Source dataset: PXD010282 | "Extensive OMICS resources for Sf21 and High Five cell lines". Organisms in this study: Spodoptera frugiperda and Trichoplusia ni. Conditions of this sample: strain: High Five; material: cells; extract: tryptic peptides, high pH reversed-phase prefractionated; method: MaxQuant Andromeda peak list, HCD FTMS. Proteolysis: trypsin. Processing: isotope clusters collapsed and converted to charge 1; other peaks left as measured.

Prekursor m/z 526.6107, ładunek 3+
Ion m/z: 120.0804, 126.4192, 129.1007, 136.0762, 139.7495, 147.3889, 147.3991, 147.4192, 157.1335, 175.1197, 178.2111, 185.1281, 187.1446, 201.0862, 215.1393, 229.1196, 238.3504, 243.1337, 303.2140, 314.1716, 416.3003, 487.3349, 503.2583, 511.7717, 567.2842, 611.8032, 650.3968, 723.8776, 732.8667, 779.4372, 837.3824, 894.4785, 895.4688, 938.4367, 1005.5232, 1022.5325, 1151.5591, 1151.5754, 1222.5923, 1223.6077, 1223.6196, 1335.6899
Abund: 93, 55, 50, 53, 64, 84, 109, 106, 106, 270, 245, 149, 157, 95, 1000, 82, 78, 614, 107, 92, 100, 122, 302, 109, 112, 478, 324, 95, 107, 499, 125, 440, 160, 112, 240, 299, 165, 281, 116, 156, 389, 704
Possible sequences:
* IEIAEQDEYALKR: 99%
Molecular formula: C69H112N18O24
Calculated mass: 1576.8097 Da
Precursor mass error: +0.4 ppm
Matched intensity: 73%
Protein: Small ribosomal subunit protein mS26 (LOC113502144, A0A7E5WF71)
Protein positions: 121-133
Observed mass: 1576.810 Da
Order not fixed by the main ion series: none
Interpreted peaks: 175.1197 [y1 +R]; 303.2140 [y2 +K]; 416.3003 [y3 +L]; 487.3349 [y4 +A]; 650.3968 [y5 +Y]; 779.4372 [y6 +E]; 894.4785 [y7 +D]; 1022.5325 [y8 +Q]; 511.7717 [y8(2+)]; 1151.5754 [y9 +E]; 1222.5923 [y10 +A]; 611.8032 [y10(2+)]; 1335.6899 [y11 +I]; 732.8667 [y12(2+) +E]; 243.1337 [b2 +IE]; 503.2583 [y8-17(2+)]; 567.2842 [y9-18(2+)]; 723.8776 [y12-18(2+)]; 215.1393 [a2]; 157.1335 [internal IA-28]; 185.1281 [internal IA]; 201.0862 [internal AE]; 314.1716 [internal EIA]; 136.0762 [immonium Y]